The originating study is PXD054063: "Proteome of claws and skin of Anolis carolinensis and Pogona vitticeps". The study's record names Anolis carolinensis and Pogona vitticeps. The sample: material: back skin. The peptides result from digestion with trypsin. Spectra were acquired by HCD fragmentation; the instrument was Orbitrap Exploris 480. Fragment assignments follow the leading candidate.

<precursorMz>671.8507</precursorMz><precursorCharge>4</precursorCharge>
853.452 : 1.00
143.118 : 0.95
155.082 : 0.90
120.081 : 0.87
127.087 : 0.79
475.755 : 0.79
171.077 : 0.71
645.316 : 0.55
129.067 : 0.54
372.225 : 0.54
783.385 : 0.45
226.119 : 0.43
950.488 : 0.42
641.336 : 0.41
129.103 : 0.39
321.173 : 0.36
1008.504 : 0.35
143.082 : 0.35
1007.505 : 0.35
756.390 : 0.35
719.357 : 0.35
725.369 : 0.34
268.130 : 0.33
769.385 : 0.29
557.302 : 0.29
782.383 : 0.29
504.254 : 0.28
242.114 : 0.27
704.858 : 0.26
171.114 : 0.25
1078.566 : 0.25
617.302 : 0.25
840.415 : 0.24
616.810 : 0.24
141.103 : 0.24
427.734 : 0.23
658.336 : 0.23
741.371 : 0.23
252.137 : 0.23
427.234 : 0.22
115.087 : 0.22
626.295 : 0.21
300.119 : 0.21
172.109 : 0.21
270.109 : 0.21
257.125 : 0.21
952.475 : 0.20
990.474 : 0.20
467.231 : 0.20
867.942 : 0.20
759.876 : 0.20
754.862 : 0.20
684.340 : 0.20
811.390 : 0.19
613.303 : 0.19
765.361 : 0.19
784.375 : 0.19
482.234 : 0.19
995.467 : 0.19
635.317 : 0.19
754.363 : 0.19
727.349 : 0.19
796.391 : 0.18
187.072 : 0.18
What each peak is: {"y4": 372.225, "y6": 557.302, "y9": 756.390, "y10": 853.452, "y10(2+)": 427.234, "y11": 950.488, "y11(2+)": 475.755, "y13": 1078.566, "b2": 171.114, "b8": 796.391, "b10": 952.475, "b19(2+)": 867.942, "y1-18": 129.103, "a2": 143.118, "int GPA": 226.119, "int AGQ": 257.125, "int PGAAGQ": 482.234, "Imm-F": 120.081, "y10(2+) iso1": 427.734}
Proposed peptide: GIPGERGEVGPAGPQGFAGPPGAAGQPGAK (90%)
Explained intensity: 37% | Backbone bonds with an ion: 9 of 29 | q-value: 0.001 | Taxon: Pogona vitticeps